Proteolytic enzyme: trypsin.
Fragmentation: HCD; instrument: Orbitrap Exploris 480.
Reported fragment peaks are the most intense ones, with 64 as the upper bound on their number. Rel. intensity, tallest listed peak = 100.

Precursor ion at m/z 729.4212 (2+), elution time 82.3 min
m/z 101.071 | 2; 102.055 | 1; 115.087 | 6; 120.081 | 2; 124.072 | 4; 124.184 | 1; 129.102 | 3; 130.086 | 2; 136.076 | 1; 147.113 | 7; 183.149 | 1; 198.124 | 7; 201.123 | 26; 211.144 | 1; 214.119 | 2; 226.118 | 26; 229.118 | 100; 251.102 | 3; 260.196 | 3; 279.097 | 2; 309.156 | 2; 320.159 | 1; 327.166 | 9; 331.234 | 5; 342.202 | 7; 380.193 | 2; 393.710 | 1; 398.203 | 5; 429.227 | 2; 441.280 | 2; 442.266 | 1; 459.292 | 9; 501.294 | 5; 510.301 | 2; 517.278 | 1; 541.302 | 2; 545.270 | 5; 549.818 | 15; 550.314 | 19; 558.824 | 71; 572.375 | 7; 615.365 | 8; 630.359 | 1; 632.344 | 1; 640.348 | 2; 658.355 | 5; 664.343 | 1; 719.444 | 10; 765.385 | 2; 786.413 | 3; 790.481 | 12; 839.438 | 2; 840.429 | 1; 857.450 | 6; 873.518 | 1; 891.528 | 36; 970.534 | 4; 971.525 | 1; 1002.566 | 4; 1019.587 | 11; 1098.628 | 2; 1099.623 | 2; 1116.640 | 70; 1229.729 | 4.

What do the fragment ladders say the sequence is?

The neutral mass of the precursor (m/z 729.4212, 2+) is 1456.828 Da.

y series, C-terminal end first, starting from the mass of water plus a proton (19.018):
y1 147.113: +128.095 = K
y2 260.196: +113.083 = L/I
y3 331.234: +71.038 = A
y4 459.292: +128.058 = Q
y5 572.375: +113.083 = L/I
y6 719.444: +147.069 = F
y7 790.481: +71.037 = A
y8 891.528: +101.047 = T
y9 1019.587: +128.059 = Q
y10 1116.640: +97.053 = P
y11 1229.729: +113.089 = L/I
MH+ exceeds the last y ion by 228.11, corresponding to a gap, perhaps D + L/I, or E + V, or M + P

Beginning at a proton (1.007), read the b ions from the N-terminus:
b2 229.118: +228.111 = a gap, perhaps D + L/I, or E + V, or M + P
b3 342.202: +113.084 = L/I

Together the steps give {228.111}LPQTAFLQALK, with each open stretch written as its mass. Leu and Ile weigh the same, so both are written L.

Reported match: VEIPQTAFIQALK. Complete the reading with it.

VE accounts for the 228.111 gap (calc. 228.111).
Calculated mass 1456.829 Da; observed 1456.828 Da.

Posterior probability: 99%
Interpreted peaks:
m/z 101.071: immonium Q
m/z 102.055: immonium E
m/z 120.081: immonium F
m/z 129.102: y1-H2O
m/z 130.086: y1-NH3
m/z 147.113: y1
m/z 183.149: internal IP-CO
m/z 198.124: internal PQ-CO
m/z 201.123: a2
m/z 211.144: internal IP
m/z 226.118: internal PQ
m/z 229.118: b2
m/z 260.196: y2
m/z 309.156: internal PQT-H2O
m/z 320.159: internal TAF
m/z 327.166: internal PQT
m/z 331.234: y3
m/z 342.202: b3
m/z 398.203: internal PQTA
m/z 441.280: y4-H2O
m/z 442.266: y4-NH3
m/z 459.292: y4
m/z 501.294: y9-H2O++
m/z 510.301: y9++
m/z 545.270: internal PQTAF
m/z 549.818: y10-H2O++
m/z 550.314: y10-NH3++
m/z 558.824: y10++
m/z 572.375: y5
m/z 615.365: y11++
m/z 658.355: internal PQTAFI
m/z 719.444: y6
m/z 790.481: y7
m/z 873.518: y8-H2O
m/z 891.528: y8
m/z 1002.566: y9-NH3
m/z 1019.587: y9
m/z 1098.628: y10-H2O
m/z 1099.623: y10-NH3
m/z 1116.640: y10
m/z 1229.729: y11